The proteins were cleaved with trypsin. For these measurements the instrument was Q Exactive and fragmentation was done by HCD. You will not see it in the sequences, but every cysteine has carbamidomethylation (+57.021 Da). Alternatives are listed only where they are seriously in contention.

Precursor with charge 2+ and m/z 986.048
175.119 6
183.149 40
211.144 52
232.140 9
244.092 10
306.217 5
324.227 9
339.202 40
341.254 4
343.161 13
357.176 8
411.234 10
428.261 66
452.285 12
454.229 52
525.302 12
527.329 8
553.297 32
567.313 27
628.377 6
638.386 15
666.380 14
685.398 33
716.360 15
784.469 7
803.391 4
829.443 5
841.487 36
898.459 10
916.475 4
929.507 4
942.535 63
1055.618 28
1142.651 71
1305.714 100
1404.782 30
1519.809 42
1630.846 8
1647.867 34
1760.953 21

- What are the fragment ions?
  y1 = 175.119, a2 = 183.149, b2 = 211.144, y2 = 232.140, QD internal = 244.092, b3-H2O = 306.217, b3 = 324.227, PIQ internal = 339.202, QDV internal = 343.161, IQD internal = 357.176, y4-NH3 = 411.234, y4 = 428.261, b4 = 452.285, PIQD internal = 454.229, y5 = 527.329, PIQDV internal = 553.297, b5 = 567.313, y6 = 628.377, a6 = 638.386, b6 = 666.380, y7 = 685.398, PIQDVY internal = 716.360, y8 = 784.469, b7 = 829.443, y9 = 841.487, b8-H2O = 898.459, b8 = 916.475, y18²⁺ = 929.507, y10 = 942.535, y11 = 1055.618, y12 = 1142.651, y13 = 1305.714, y14 = 1404.782, y15 = 1519.809, y16-NH3 = 1630.846, y16 = 1647.867, y17 = 1760.953

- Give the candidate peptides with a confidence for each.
  IPIQDVYSITGVGTVPVGR (0.99)

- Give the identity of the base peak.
  The signal at m/z 1305.714 is annotated y13: the last 13 residues (YSITGVGTVPVGR), charge 1+.

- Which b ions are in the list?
  b2, b3, b4, b5, b6, b7 and b8.